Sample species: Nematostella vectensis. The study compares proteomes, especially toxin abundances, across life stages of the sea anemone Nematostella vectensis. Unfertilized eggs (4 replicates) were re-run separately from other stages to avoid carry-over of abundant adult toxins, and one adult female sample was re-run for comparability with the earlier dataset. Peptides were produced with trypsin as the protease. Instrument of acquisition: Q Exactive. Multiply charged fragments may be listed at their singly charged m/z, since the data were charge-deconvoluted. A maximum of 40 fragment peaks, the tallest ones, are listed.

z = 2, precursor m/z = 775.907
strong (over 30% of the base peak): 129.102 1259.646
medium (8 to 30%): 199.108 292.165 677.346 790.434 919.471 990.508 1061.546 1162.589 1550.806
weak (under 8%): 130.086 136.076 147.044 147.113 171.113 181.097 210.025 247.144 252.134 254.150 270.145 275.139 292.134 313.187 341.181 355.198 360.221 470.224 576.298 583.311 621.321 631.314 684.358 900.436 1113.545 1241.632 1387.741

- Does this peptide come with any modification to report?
  No, none.

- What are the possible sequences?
  YKPTAAEITSENVK
Conf.: 99%
Other contenders: nothing close

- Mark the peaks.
  y1-H2O: 129.102
y1-NH3: 130.086
Imm-Y: 136.076
y1: 147.113
int. PT-CO: 171.113
int. PT-H2O: 181.097
int. PT: 199.108
int. PTA-H2O: 252.134
int. PTA: 270.145
b2-NH3: 275.139
b2: 292.165
int. PTAA: 341.181
y3: 360.221
int. PTAAE: 470.224
y5: 576.298
int. PTAAEI: 583.311
y12-H2O(2+): 621.321
y6: 677.346
y7: 790.434
y8: 919.471
y9: 990.508
y10: 1061.546
y11: 1162.589
y12-H2O: 1241.632
y12: 1259.646
y13: 1387.741
precursor: 1550.806

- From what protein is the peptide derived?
  Protein disulfide-isomerase (NEMVEDRAFT_v1g118540, A7SHH5), residues 324 to 337.

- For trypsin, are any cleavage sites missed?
  No.